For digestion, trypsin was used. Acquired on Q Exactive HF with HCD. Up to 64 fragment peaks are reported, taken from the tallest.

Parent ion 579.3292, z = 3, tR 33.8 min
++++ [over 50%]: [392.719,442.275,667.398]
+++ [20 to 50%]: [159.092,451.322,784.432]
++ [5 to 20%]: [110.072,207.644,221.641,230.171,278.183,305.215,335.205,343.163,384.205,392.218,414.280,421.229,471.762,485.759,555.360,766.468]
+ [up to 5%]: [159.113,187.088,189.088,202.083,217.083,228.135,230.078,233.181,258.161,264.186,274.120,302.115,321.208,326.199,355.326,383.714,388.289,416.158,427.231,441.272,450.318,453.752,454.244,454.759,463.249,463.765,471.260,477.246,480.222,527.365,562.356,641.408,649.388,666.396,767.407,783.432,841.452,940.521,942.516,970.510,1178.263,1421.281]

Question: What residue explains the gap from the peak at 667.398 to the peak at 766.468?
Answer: The residue mass of valine (V) is 99.068, which matches the gap of 99.070.

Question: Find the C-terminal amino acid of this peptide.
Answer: That is lysine (K).

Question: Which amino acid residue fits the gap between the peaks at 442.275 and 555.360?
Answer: The observed gap, 113.085, agrees with the residue mass of leucine or isoleucine (L/I), 113.084.

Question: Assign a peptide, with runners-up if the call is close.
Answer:
1) (+304.21)-HINDWVSEK(+304.21), 0.99

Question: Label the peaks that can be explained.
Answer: 110.07 immonium H, 159.09 immonium W, 189.09 SE-28 internal, 202.08 ND-28 internal, 217.08 SE internal, 221.64 b(1)^2, 228.14 IN internal, 230.08 ND internal, 274.12 DW-28 internal, 278.18 b(2)^2, 302.12 DW internal, 305.22 intact tag, 326.20 b(3)-18^2, 335.21 b(3)^2, 343.16 IND internal, 383.71 b(4)-18^2, 384.21 b(4)-17^2, 392.72 b(4)^2, 414.28 a(1), 416.16 NDW internal, 442.28 b(1), 451.32 y(1), 477.25 b(5)-17^2, 485.76 b(5)^2, 527.37 a(2), 555.36 b(2), 562.36 y(2)-18, 641.41 a(3), 649.39 y(3)-18, 667.40 y(3), 766.47 y(4), 767.41 b(4)-17, 784.43 b(4), 942.52 a(5), 970.51 b(5)

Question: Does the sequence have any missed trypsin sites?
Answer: No site was missed.

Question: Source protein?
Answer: Serpin B8 (Serpinb8, O08800), residues 131 to 139.

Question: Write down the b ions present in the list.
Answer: b1, b2, b3, b4 and b5.

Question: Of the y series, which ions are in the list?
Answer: y1, y3 and y4.